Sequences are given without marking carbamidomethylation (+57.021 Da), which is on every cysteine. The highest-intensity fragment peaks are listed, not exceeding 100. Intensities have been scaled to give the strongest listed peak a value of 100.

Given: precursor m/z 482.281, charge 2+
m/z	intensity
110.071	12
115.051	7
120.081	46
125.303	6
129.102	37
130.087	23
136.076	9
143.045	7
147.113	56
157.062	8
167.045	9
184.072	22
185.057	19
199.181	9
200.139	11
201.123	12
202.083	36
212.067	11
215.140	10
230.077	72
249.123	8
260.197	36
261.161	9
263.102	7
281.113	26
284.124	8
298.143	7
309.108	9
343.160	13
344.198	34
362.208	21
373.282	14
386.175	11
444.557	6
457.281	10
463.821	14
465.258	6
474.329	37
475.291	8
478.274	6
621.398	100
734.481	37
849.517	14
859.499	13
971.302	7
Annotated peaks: y1 +K = 147.113, y2 +I = 260.197, y3 +L = 373.282, y4 +T = 474.329, y5 +F = 621.398, y6 +I = 734.481, y7 +D = 849.517, b2 +ND = 230.077, b3 +I = 343.160, y1-H2O = 129.102, y1-NH3 = 130.087, b2-H2O = 212.067, a2 = 202.083, TL internal = 215.140, FT internal = 249.123, IF internal = 261.161, IFT-H2O internal = 344.198, IFT internal = 362.208, IFTL internal = 475.291, imm F = 120.081
Best match: NDIFTLIK, probability 0.99
Chemical formula: C45H74N10O13 | Theoretical neutral mass: 962.5437 Da | Share of listed intensity explained: 71% | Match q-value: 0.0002 | Order not shown by the fragments: none

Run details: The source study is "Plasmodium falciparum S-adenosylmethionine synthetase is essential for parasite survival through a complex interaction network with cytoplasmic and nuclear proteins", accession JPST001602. Experimental condition: organism: Plasmodium falciparum; strain: NF54; extract: streptavidin pull-down of biotinylated proteins; method: nanoLC-MS/MS Orbitrap Exploris 480 DDA positive mode. Digestion was done with trypsin. Fragmentation used: HCD.